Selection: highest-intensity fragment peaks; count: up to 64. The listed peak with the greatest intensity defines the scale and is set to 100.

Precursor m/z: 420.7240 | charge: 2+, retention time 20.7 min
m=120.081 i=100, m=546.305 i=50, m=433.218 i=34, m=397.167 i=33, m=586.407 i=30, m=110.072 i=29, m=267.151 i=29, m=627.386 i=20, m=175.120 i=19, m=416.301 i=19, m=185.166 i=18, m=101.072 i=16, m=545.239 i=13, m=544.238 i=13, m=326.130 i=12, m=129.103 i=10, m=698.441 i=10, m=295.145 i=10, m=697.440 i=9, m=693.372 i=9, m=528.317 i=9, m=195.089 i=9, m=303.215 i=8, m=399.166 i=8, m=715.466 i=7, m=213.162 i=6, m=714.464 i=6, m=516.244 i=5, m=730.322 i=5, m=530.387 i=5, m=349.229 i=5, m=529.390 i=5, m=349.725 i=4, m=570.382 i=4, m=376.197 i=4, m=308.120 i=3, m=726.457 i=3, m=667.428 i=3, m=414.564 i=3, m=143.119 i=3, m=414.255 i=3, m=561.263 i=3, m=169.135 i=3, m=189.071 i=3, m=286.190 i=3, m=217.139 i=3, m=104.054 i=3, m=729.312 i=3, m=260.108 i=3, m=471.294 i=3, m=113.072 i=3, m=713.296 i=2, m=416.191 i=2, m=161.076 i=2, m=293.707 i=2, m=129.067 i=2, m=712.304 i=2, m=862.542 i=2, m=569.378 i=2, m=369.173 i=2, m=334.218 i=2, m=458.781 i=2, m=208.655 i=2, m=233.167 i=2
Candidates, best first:
- FFLGGGSR 99%
Precursor error: +5.3 ppm; From protein: N-acyl-L-amino acid amidohydrolase (DEACI_0801, A0A8S0X6S2); Measured neutral mass: 839.433 Da; Stretches of unproven order: G5-S7
Explained peaks: 120.081: Imm-F; 175.120: y1; 267.151: a2; 295.145: b2; 376.197: y4; 416.191: y5-NH3; 433.218: y5; 546.305: y6; 693.372: y7

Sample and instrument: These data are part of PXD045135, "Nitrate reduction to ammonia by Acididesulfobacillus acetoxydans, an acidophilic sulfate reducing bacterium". Sampled organism(s): Acididesulfobacillus acetoxydans. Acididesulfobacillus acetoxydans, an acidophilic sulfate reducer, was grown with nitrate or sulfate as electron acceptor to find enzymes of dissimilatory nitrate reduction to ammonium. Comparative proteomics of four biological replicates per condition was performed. The sample: strain: DSM 29876; material: cells; medium: anoxic basal medium with glycerol and yeast extract; time: mid-exponential phase; treatment: nitrate as electron acceptor (20 mM nitrate). The peptides come from proteins digested with trypsin. The peptide ions were fragmented by HCD; the mass spectrometer was Orbitrap Exploris 480.